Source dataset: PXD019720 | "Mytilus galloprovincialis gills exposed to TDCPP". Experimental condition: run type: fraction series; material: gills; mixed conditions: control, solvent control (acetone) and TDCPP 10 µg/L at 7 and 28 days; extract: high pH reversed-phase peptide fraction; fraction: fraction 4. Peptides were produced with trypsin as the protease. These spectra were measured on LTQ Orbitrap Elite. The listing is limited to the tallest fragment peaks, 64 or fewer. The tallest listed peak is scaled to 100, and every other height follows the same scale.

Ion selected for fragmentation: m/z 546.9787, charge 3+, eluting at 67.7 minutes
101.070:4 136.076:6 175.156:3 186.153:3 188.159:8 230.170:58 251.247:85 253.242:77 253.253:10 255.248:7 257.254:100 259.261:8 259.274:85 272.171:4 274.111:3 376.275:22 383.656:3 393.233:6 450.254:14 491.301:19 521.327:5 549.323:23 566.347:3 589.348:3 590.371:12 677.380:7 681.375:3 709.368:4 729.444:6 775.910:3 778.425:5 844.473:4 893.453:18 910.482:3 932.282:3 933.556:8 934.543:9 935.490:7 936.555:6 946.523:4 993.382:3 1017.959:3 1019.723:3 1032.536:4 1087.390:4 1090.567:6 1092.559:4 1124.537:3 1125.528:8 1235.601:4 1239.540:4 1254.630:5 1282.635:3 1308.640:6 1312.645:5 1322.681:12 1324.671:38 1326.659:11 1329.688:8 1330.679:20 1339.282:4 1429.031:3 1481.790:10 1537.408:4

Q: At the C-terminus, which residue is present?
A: Lysine (K).

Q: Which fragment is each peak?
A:
imm(Q)	101.070
imm(Y)	136.076
whole tag	230.170
y1	376.275
b1	393.233
b2	450.254
y2	491.301
a3	521.327
b3	549.323
y3	590.371
b4	677.380
y4-NH3	729.444
b5	778.425
y5-NH3	844.473
b6	893.453
b7-NH3	1032.536

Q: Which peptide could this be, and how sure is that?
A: {"[TMT6plex]-YGVQTDRVDK[TMT6plex]": 0.99}